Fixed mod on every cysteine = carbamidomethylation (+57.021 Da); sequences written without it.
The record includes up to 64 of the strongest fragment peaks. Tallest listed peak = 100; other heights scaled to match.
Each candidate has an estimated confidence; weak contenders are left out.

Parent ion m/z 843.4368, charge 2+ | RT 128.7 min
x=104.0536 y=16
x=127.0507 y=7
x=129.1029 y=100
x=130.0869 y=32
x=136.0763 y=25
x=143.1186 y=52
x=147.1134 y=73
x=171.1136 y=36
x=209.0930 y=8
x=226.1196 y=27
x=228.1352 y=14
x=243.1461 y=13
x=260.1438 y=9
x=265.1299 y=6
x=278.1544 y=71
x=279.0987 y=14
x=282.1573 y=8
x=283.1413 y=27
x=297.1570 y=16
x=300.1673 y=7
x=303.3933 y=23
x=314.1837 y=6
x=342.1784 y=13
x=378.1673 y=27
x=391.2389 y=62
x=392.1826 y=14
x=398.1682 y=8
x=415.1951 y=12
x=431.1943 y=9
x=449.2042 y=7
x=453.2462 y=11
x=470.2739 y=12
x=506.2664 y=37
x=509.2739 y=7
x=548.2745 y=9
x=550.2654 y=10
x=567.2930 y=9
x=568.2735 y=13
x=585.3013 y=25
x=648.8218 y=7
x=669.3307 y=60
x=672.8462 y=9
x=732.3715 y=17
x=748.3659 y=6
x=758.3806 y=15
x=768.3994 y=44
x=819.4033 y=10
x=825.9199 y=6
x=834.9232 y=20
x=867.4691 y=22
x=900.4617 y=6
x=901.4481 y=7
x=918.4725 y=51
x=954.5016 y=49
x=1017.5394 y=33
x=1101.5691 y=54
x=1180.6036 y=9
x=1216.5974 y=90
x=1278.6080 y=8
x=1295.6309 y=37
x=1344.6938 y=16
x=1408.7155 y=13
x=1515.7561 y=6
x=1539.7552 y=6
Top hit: GLGNKDFSVVYDLMK
Conf.: very strong, 99%
Molecular formula: C76H120N18O23S
Theoretical neutral mass: 1684.8494 Da
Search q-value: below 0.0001
What each peak is:
x=104.0536 y=16 [M immonium]
x=127.0507 y=7 [?]
x=129.1029 y=100 [y1-H2O+]
x=130.0869 y=32 [y1-NH3+]
x=136.0763 y=25 [Y immonium]
x=143.1186 y=52 [a2+]
x=147.1134 y=73 [y1+]
x=171.1136 y=36 [b2+]
x=209.0930 y=8 [?]
x=226.1196 y=27 [?]
x=228.1352 y=14 [b3+]
x=243.1461 y=13 [internal-NK]
x=260.1438 y=9 [y2-H2O+]
x=265.1299 y=6 [?]
x=278.1544 y=71 [y2+]
x=279.0987 y=14 [internal-YD]
x=282.1573 y=8 [?]
x=283.1413 y=27 [?]
x=297.1570 y=16 [?]
x=300.1673 y=7 [internal-GNK]
x=303.3933 y=23 [?]
x=314.1837 y=6 [a4+]
x=342.1784 y=13 [b4+]
x=378.1673 y=27 [internal-VYD]
x=391.2389 y=62 [y3+]
x=392.1826 y=14 [internal-YDL]
x=398.1682 y=8 [?]
x=415.1951 y=12 [internal-GNKD]
x=431.1943 y=9 [?]
x=449.2042 y=7 [internal-DFSV]
x=453.2462 y=11 [b5-NH3+]
x=470.2739 y=12 [b5+]
x=506.2664 y=37 [y4+]
x=509.2739 y=7 [b10++]
x=548.2745 y=9 [?]
x=550.2654 y=10 [?]
x=567.2930 y=9 [b6-H2O+]
x=568.2735 y=13 [b6-NH3+]
x=585.3013 y=25 [b6+]
x=648.8218 y=7 [?]
x=669.3307 y=60 [y5+]
x=672.8462 y=9 [y11++]
x=732.3715 y=17 [b7+]
x=748.3659 y=6 [?]
x=758.3806 y=15 [y13++]
x=768.3994 y=44 [y6+]
x=819.4033 y=10 [b8+]
x=825.9199 y=6 [?]
x=834.9232 y=20 [precursor-NH3++]
x=867.4691 y=22 [y7+]
x=900.4617 y=6 [b9-H2O+]
x=901.4481 y=7 [b9-NH3+]
x=918.4725 y=51 [b9+]
x=954.5016 y=49 [y8+]
x=1017.5394 y=33 [b10+]
x=1101.5691 y=54 [y9+]
x=1180.6036 y=9 [b11+]
x=1216.5974 y=90 [y10+]
x=1278.6080 y=8 [b12-NH3+]
x=1295.6309 y=37 [b12+]
x=1344.6938 y=16 [y11+]
x=1408.7155 y=13 [b13+]
x=1515.7561 y=6 [y13+]
x=1539.7552 y=6 [b14+]

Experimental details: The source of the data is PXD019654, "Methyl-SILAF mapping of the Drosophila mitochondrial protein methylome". organism=Drosophila melanogaster. The protease used was trypsin. For these spectra the fragmentation method was HCD.